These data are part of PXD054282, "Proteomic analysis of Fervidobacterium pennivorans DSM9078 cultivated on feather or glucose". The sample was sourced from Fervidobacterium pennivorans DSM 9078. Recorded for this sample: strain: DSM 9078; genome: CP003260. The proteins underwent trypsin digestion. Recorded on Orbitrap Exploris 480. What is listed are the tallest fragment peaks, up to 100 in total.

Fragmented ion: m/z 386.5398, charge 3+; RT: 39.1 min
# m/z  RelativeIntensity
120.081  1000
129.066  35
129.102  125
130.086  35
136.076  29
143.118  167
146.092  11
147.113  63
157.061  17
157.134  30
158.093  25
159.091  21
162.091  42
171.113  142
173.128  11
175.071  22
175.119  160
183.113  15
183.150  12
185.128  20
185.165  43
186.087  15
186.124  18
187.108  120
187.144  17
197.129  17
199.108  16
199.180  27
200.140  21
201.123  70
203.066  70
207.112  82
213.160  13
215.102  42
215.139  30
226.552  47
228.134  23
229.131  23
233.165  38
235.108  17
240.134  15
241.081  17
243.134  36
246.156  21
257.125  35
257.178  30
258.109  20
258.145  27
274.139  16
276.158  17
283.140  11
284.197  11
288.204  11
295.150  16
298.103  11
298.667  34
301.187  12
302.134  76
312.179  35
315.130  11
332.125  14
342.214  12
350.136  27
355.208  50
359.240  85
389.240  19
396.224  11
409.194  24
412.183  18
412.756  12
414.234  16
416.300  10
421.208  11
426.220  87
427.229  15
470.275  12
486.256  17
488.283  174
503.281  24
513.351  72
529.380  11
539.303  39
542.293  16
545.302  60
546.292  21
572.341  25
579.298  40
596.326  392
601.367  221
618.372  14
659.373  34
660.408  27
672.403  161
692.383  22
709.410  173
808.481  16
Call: FSDVIGINHR 99%
Mods: none
Chemical formula: C51H80N16O15
Precursor error: -1.2 ppm
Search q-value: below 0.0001
Species: Fervidobacterium pennivorans
Measured neutral mass: 1156.598 Da
Fragment matches: 120.081 imm F; 143.118 int. IG-CO; 158.093 y1-NH3; 171.113 int. IG; 175.071 int. SD-CO; 175.119 y1; 185.165 int. VI-CO; 187.108 int. DV-CO; 200.140 int. IN-CO; 203.066 int. SD; 207.112 a2; 213.160 int. VI; 215.102 int. DV; 228.134 int. IN; 235.108 b2; 284.197 int. IGI; 295.150 y2-NH3; 298.667 y5(2+); 302.134 int. SDV; 312.179 y2; 332.125 b3-H2O; 350.136 b3; 355.208 y6(2+); 409.194 y3-NH3; 426.220 y3; 539.303 y4; 579.298 y5-NH3; 596.326 y5; 692.383 y6-NH3; 709.410 y6; 808.481 y7